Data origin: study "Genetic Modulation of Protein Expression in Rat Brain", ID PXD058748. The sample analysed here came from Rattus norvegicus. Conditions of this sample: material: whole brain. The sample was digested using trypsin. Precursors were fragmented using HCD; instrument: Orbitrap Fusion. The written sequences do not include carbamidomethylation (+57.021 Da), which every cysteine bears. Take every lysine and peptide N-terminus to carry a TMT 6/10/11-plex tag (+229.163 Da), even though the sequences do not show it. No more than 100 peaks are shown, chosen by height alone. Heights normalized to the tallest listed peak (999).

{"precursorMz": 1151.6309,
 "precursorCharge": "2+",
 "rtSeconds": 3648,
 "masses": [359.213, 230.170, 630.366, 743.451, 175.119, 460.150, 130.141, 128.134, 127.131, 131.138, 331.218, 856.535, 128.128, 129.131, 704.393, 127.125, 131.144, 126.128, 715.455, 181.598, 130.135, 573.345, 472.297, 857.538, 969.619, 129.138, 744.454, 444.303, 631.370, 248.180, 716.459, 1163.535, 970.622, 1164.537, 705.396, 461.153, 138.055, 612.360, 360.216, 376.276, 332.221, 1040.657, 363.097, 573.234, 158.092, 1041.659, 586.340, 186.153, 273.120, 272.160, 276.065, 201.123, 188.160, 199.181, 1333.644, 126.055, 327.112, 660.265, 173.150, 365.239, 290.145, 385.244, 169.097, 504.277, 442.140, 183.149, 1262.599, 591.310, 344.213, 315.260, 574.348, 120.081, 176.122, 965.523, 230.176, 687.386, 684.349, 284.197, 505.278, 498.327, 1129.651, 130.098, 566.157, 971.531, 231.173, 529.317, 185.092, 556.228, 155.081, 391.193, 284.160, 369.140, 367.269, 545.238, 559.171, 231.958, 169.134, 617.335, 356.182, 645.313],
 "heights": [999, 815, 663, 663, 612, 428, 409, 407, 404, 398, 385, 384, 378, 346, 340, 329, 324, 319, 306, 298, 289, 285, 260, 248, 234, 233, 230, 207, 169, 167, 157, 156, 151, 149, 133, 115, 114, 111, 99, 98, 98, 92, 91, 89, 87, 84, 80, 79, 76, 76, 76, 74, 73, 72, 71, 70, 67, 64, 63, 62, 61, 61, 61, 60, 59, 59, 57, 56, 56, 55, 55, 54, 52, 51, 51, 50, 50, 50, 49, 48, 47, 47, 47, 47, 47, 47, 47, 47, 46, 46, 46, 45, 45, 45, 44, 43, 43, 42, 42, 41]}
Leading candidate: EITGLLLAVPSCDISLTDR (confidence 99%)
Chemical formula: C97[13C]4H173N24[15N]O33S; Calculated monoisotopic mass: 2301.2453 Da; Bonds covered: 15 of 18; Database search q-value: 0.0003; Species: Rattus norvegicus; Measured neutral mass: 2301.247 Da
Annotation:
y1 175.119
y2 290.145
y3 391.193
y4 504.277
y5 591.310
y6 704.393
y10 1163.535
y11 1262.599
y12 1333.644
b1 359.213
b2 472.297
b3 573.345
b4 630.366
b5 743.451
b6 856.535
b7 969.619
b8 1040.657
y1-NH3 158.092
y2-NH3 273.120
b4-H2O 612.360
a1 331.218
a2 444.303
a5 715.455
int PS 185.092
int IS 201.123
int ITG 272.160
int CD 276.065
int VPS 284.160
int GLL 284.197
int SCD 363.097
int ITGL 385.244
int PSCD 460.150
int PSCDI 573.234
int PSCDIS 660.265
cleaved tag 230.170
reporter 126.128
reporter 127.125
reporter 127.131
reporter 128.128
reporter 128.134
reporter 129.131
reporter 129.138
reporter 130.135
reporter 130.141
reporter 131.138
reporter 131.144
y1 isotope 176.122
cleaved tag isotope 231.173
a1 isotope 332.221
b1 isotope 360.216
int PSCD isotope 461.153
b3 isotope 574.348
b4 isotope 631.370
y6 isotope 705.396
a5 isotope 716.459
b5 isotope 744.454
b6 isotope 857.538
b7 isotope 970.622
b8 isotope 1041.659
y10 isotope 1164.537